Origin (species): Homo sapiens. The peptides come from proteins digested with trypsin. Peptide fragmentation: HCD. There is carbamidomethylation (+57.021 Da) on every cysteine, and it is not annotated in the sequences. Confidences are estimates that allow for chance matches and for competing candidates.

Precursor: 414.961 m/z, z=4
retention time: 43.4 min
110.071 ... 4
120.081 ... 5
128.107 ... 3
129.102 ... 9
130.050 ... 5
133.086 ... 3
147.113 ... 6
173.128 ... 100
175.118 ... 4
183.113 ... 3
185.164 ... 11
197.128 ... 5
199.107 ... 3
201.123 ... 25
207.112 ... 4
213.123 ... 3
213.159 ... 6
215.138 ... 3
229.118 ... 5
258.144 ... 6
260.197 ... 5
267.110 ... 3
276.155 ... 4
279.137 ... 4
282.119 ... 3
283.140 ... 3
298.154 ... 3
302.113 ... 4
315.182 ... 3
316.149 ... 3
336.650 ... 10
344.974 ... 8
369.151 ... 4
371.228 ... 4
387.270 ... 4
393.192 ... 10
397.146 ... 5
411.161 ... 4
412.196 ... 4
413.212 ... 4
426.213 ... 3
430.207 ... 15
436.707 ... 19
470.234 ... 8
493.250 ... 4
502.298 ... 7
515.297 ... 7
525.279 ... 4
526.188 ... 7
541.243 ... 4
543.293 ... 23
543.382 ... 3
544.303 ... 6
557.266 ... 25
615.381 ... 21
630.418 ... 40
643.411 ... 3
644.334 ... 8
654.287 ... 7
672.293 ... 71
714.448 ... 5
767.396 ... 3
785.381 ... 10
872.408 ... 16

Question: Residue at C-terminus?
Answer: K (lysine).

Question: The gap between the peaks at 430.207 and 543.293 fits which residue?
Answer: The spacing comes out at 113.086. That corresponds to leucine or isoleucine (L/I), residue mass 113.084.

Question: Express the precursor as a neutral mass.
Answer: Applying (m/z − 1.00728) × 4 yields 1655.815 Da.

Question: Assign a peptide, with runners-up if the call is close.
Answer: KWDLEISLDSGHEK
Match confidence: 0.99

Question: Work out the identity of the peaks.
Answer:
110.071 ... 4 H immonium
120.081 ... 5 none
128.107 ... 3 none
129.102 ... 9 y1-H2O
130.050 ... 5 none
133.086 ... 3 none
147.113 ... 6 y1
173.128 ... 100 int(IS-CO)
175.118 ... 4 none
183.113 ... 3 int(IS-H2O)
185.164 ... 11 none
197.128 ... 5 none
199.107 ... 3 none
201.123 ... 25 int(IS)
207.112 ... 4 y3^2
213.123 ... 3 none
213.159 ... 6 none
215.138 ... 3 none
229.118 ... 5 int(DL)
258.144 ... 6 y2-H2O
260.197 ... 5 none
267.110 ... 3 int(HE)
276.155 ... 4 y2
279.137 ... 4 y5^2
282.119 ... 3 int(SGH)
283.140 ... 3 none
298.154 ... 3 b2-NH3
302.113 ... 4 int(WD)
315.182 ... 3 b2
316.149 ... 3 int(SLD)
336.650 ... 10 y6^2
344.974 ... 8 none
369.151 ... 4 none
371.228 ... 4 none
387.270 ... 4 none
393.192 ... 10 y7^2
397.146 ... 5 int(DSGH)
411.161 ... 4 int(SGHE)
412.196 ... 4 b3-H2O
413.212 ... 4 y3
426.213 ... 3 none
430.207 ... 15 b3
436.707 ... 19 y8^2
470.234 ... 8 y4
493.250 ... 4 y9^2
502.298 ... 7 none
515.297 ... 7 a4
525.279 ... 4 b4-H2O
526.188 ... 7 none
541.243 ... 4 none
543.293 ... 23 b4
543.382 ... 3 none
544.303 ... 6 none
557.266 ... 25 y5
615.381 ... 21 none
630.418 ... 40 none
643.411 ... 3 none
644.334 ... 8 none
654.287 ... 7 y6-H2O
672.293 ... 71 y6
714.448 ... 5 none
767.396 ... 3 none
785.381 ... 10 y7
872.408 ... 16 y8

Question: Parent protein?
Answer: High affinity immunoglobulin gamma Fc receptor I (FCGR1A, P12314), residues 322 to 335.

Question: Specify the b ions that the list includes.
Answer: b2, b3 and b4.

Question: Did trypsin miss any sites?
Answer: missed=1; after K1.